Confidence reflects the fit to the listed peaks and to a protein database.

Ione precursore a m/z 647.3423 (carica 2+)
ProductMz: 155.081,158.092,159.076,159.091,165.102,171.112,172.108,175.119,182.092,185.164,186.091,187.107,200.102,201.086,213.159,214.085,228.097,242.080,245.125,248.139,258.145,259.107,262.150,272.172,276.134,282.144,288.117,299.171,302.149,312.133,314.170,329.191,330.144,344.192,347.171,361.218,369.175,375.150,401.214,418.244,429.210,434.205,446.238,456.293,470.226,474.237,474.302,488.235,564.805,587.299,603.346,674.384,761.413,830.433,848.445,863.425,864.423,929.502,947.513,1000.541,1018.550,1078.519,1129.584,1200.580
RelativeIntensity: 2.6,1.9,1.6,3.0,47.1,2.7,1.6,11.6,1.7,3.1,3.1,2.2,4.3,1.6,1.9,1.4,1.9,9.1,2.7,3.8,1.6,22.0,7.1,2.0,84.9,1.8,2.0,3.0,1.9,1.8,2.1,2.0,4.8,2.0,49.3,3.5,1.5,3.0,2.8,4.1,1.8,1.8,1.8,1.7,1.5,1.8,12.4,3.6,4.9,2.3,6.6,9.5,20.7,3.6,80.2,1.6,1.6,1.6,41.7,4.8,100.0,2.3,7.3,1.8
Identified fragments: y1+ = 175.119, y2+ = 262.150, y3+ = 361.218, y4+ = 474.302, y5+ = 603.346, y6+ = 674.384, y7+ = 761.413, y8+ = 848.445, y9+ = 947.513, y10+ = 1018.550, b2+ = 276.134, b3+ = 347.171, b4+ = 446.238, y1-NH3+ = 158.092, y2-NH3+ = 245.125, y3-NH3+ = 344.192, y4-H2O+ = 456.293, y8-H2O+ = 830.433, y9-H2O+ = 929.502, y10-H2O+ = 1000.541, y11-NH3+ = 1129.584, y11-H2O++ = 564.805, b2-NH3+ = 259.107, b3-NH3+ = 330.144, b4-NH3+ = 429.210, a2+ = 248.139, a4+ = 418.244, SA internal = 159.076, AV internal = 171.112, QA-CO internal = 172.108, LV-CO internal = 185.164, VS internal = 187.107, QA internal = 200.102, AE internal = 201.086, LV internal = 213.159, AVS internal = 258.145, SAE internal = 288.117, QAV internal = 299.171, AEL internal = 314.170, SSAE internal = 375.150
Match: FQAVSSAELVSR
Certainty: 99%
PTMs: none; Molecular formula: C56H92N16O19; Calculated mass: 1292.6725 Da; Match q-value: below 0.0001; Organism: Ruegeria pomeroyi; Stretches of unproven order: F1-Q2

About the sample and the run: The study's record names Alteromonas macleodii and Ruegeria pomeroyi DSS-3. The sample: strain: DSS-3; material: cells; medium: acetate. Peptides were produced with trypsin as the protease. Analysis was carried out on Orbitrap Fusion.